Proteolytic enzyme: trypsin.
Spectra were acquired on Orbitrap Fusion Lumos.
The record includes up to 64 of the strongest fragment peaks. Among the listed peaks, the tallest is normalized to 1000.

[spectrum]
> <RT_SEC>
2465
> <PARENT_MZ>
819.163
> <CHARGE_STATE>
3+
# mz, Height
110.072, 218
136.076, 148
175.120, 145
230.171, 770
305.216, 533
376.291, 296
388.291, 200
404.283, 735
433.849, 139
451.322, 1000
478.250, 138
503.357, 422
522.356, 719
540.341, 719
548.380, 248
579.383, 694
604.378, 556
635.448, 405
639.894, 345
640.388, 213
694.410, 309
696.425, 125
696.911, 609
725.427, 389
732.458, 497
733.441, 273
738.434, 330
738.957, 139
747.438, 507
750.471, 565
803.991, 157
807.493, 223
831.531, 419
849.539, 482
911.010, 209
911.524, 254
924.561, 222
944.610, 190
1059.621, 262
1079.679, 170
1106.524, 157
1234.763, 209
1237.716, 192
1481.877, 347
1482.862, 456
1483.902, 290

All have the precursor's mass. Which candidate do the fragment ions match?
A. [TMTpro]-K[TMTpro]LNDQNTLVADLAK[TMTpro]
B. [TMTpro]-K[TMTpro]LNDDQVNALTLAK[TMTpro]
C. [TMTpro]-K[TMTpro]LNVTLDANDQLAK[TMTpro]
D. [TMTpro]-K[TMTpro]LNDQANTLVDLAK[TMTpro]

[TMTpro]-K[TMTpro]LNDQANTLVDLAK[TMTpro], option D. Tally of matched b and y ions: 8 for A, 6 for B, 5 for C and 12 for D.

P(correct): 99%
Labelled peaks:
305.216 tag ion
451.322 y1
522.356 y2
540.341 b4 2+
604.378 b5 2+
635.448 y3
639.894 b6 2+
696.911 b7 2+
732.458 y4-H2O
733.441 y4-NH3
738.434 b8-H2O 2+
747.438 b8 2+
750.471 y4
831.531 y5-H2O
849.539 y5
911.010 b11 2+
944.610 y6-H2O
1079.679 b4